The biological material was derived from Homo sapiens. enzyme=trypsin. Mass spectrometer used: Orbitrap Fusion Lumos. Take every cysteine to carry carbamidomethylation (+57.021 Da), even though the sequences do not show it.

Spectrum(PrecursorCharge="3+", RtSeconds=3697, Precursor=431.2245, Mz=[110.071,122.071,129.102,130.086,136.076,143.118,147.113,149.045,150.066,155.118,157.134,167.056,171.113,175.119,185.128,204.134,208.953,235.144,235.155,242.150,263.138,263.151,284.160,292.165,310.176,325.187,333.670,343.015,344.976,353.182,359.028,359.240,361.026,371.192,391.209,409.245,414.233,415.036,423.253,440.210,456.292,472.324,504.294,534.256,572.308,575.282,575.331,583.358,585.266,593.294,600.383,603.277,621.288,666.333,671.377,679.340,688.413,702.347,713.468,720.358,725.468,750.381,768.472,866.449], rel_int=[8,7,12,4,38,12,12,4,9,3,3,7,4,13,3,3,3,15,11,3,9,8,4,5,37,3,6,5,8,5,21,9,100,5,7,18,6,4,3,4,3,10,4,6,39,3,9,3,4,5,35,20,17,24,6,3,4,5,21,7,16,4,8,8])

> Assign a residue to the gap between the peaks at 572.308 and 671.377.
Subtraction gives 99.069, which matches the residue mass of valine (V) (99.068).

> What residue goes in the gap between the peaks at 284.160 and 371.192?
Gap: 87.032 | Match: serine (S) | Residue mass: 87.032

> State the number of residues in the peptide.
The peptide is 10 residues long.

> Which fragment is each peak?
y1 at 147.113, y2 at 310.176, y3 at 409.245, y4 at 572.308, y5 at 671.377, b1 at 155.118, b2 at 284.160, b3 at 371.192, b4 at 534.256, b5 at 621.288, b6 at 720.358, y1-H2O at 129.102, y1-NH3 at 130.086, y2-H2O at 292.165, b3-H2O at 353.182, b5-H2O at 603.277, b6-H2O at 702.347, a5 at 593.294, Y immonium at 136.076

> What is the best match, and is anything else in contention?
(+26.02)-KESYSVYVYK, probability 0.85

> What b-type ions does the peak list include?
b1, b2, b3, b4, b5 and b6.

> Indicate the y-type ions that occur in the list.
y1, y2, y3, y4 and y5.